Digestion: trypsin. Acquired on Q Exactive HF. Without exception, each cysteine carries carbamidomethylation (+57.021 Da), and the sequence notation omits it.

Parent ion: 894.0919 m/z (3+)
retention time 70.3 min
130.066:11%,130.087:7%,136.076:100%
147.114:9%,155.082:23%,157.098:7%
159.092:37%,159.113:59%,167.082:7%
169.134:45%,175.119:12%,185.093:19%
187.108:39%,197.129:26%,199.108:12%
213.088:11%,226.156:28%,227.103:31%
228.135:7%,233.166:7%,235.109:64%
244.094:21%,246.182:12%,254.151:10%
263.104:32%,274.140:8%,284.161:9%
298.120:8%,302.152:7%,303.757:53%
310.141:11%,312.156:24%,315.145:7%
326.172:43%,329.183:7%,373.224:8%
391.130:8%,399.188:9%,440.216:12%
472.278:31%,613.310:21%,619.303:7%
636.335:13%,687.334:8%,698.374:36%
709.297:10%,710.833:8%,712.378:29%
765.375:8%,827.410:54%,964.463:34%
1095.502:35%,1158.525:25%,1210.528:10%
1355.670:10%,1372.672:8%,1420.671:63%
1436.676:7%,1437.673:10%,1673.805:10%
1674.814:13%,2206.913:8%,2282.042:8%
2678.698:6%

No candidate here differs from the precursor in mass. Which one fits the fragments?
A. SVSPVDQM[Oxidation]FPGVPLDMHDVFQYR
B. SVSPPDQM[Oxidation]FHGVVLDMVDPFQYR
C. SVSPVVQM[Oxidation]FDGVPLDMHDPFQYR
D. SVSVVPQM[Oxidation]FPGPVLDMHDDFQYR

A, that is, SVSPVDQM[Oxidation]FPGVPLDMHDVFQYR.

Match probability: 99%
Assigned peaks: Imm-Y = 136.076 | a2 = 159.113 | y1 = 175.119 | b2 = 187.108 | PGV internal = 254.151 | b3 = 274.140 | VSP internal = 284.161 | FPG internal = 302.152 | PVD internal = 312.156 | PLD internal = 326.172 | DQM[Oxidation] internal = 391.130 | SPVD internal = 399.188 | PVDQ internal = 440.216 | y4 = 613.310 | PLDMHD internal = 709.297 | y11^2 = 710.833 | y5 = 712.378 | y6 = 827.410 | y7 = 964.463 | y8 = 1095.502 | y9 = 1210.528 | y11 = 1420.671 | y14 = 1673.805 | y14 iso1 = 1674.814